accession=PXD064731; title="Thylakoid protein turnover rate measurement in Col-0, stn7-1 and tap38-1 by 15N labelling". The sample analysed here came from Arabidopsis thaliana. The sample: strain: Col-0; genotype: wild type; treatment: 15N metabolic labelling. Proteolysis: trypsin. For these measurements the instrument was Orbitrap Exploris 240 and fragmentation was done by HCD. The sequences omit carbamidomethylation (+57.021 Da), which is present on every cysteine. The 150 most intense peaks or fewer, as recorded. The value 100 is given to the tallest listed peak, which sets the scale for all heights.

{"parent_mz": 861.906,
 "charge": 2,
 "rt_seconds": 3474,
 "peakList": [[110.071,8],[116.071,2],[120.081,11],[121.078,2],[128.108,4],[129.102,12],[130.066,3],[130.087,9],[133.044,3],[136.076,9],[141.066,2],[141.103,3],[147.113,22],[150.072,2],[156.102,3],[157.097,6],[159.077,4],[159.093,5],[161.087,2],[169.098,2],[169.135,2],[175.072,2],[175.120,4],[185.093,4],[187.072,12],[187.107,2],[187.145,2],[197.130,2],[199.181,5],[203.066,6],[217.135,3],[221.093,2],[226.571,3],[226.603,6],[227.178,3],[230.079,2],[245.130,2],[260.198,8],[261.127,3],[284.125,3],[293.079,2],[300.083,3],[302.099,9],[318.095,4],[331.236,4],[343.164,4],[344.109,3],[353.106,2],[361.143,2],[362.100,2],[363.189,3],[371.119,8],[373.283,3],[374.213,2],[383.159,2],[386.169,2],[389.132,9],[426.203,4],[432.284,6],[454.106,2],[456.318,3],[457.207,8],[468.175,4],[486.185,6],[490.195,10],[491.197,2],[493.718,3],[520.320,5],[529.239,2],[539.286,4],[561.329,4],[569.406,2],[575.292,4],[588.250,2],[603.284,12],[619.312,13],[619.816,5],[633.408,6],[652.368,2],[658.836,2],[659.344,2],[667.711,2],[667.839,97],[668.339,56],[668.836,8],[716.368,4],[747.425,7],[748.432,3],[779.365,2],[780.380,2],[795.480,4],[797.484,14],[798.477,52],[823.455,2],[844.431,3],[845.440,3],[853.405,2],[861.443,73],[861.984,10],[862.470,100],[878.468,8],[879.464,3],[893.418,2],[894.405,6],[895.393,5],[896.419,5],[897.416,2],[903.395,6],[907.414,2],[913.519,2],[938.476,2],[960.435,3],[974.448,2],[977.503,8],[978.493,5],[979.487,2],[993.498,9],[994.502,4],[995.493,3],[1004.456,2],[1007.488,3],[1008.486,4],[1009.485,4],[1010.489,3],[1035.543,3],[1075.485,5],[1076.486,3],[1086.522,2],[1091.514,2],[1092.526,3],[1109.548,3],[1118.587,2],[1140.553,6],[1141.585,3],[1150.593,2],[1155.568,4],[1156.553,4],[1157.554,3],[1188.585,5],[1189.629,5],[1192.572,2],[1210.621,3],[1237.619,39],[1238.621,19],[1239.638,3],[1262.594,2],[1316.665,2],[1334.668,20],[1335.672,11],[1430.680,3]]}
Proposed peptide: ADDSPPFDMSVETALK
Est. probability: 0.99
Other candidates: -
Mods: none; Chemical formula: C74H115N17O28S; Theoretical neutral mass: 1721.7818 Da; Intensity explained: 45%; Backbone bonds with an ion: 12 of 15; Precursor neutral mass: 1721.797 Da; Residues whose order the peaks leave open: A1-D2, P6-F7, S10-V11
Labelled peaks: 667.839 y12 2+, 668.339 y12 2+ isotope, 1237.619 y11, 147.113 y1, 1334.668 y12, 1238.621 y11 isotope, 619.312 y11 2+, 129.102 y1-H2O, 187.072 b2, 1335.672 y12 isotope, 120.081 imm(F), 130.087 y1-NH3, 993.498 y9, 302.099 b3, 389.132 b4, 457.207 int PPFD, 878.468 y8, 260.198 y2, 371.119 b4-H2O, 668.836 y12 2+ 2nd isotope, 747.425 y7, 432.284 y4, 203.066 int DS, 486.185 b5, 157.097 int SP-CO, 619.816 y11 2+ isotope, 159.077 a2, 994.502 y9 isotope, 468.175 b5-H2O, 561.329 y5, 185.093 int SP, 318.095 int DDS, 331.236 y3, 879.464 y8 isotope, 217.135 int PF-CO, 748.432 y7 isotope, 300.083 int DDS-H2O, 169.098 int SV-H2O, 588.250 int PPFDM, 658.836 y12-H2O 2+, 245.130 int PF, 1316.665 y12-H2O, 491.197 int PFDM, 175.072 int DS-CO, 659.344 y12-H2O 2+ isotope, 187.107 int SV